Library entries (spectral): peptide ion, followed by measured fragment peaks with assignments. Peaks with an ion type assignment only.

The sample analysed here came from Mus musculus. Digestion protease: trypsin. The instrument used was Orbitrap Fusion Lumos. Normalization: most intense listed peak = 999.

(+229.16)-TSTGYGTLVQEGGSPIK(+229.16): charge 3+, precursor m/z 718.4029
```
136.076, int 305 "immonium Y"
141.066, int 43 "internal-TG-H2O"
145.061, int 35 "internal-GS"
159.077, int 31 "internal-TG"
185.165, int 50 "internal-LV-CO"
202.083, int 23 "internal-GGS"
213.160, int 22 "internal-LV"
228.135, int 84 "internal-VQ"
230.114, int 56 "internal-QE-CO"
230.171, int 710 "tag ion"
240.098, int 50 "internal-QE-H2O"
258.109, int 121 "internal-QE"
293.711, int 125 "y3++"
303.224, int 24 "a1"
331.219, int 116 "b1"
357.178, int 25 "internal-VQE"
376.277, int 999 "y1"
418.251, int 74 "b2"
489.361, int 235 "y2"
491.304, int 31 "a3"
519.298, int 127 "b3"
558.311, int 28 "b4-H2O"
576.320, int 424 "b4"
586.414, int 967 "y3"
673.445, int 125 "y4"
711.389, int 182 "a5"
730.468, int 145 "y5"
739.384, int 256 "b5"
768.409, int 22 "a6"
769.477, int 44 "y6-H2O"
787.489, int 367 "y6"
796.405, int 431 "b6"
869.457, int 235 "a7"
879.442, int 537 "b7-H2O"
897.453, int 879 "b7"
898.521, int 58 "y7-H2O"
916.532, int 180 "y7"
982.541, int 130 "a8"
992.526, int 125 "b8-H2O"
1010.537, int 468 "b8"
1026.580, int 31 "y8-H2O"
1027.567, int 97 "y8-NH3"
1044.588, int 64 "y8"
1081.608, int 26 "a9"
1109.605, int 153 "b9"
```
Est. probability: 99%